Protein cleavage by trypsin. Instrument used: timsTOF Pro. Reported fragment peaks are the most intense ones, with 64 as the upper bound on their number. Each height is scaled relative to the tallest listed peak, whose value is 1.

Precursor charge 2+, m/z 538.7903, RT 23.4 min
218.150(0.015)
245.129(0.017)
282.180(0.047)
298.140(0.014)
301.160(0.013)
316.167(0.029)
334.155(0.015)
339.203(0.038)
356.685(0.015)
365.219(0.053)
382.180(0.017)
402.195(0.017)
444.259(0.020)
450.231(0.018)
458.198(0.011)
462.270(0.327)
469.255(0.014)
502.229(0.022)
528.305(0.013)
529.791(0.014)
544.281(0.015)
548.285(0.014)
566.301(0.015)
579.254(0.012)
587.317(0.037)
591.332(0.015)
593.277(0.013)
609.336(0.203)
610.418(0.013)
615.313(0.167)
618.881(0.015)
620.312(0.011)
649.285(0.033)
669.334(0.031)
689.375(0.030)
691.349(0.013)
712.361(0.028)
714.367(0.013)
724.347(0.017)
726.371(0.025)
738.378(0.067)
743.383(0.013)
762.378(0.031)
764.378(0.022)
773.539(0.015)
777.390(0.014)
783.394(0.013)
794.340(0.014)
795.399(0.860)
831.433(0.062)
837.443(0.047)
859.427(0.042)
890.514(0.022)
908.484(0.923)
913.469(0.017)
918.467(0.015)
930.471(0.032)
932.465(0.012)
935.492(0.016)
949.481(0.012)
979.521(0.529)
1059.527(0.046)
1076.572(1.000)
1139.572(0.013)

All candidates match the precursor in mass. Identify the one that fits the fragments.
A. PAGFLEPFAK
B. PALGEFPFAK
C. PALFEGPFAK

Answer: B (PALGEFPFAK). For the b and y ions, the match counts are 9 for A, 14 for B and 11 for C.

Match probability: 99%
Annotation: 218.150 is y2, 245.129 is int(FP), 282.180 is b3, 316.167 is int(PFA), 339.203 is b4, 365.219 is y3, 444.259 is y4-H2O, 450.231 is b5-H2O, 462.270 is y4, 529.791 is precursor-H2O++, 587.317 is a6, 609.336 is y5, 615.313 is b6, 712.361 is b7, 738.378 is y6, 777.390 is y7-H2O, 795.399 is y7, 831.433 is a8, 859.427 is b8, 908.484 is y8, 930.471 is b9, 979.521 is y9, 1076.572 is precursor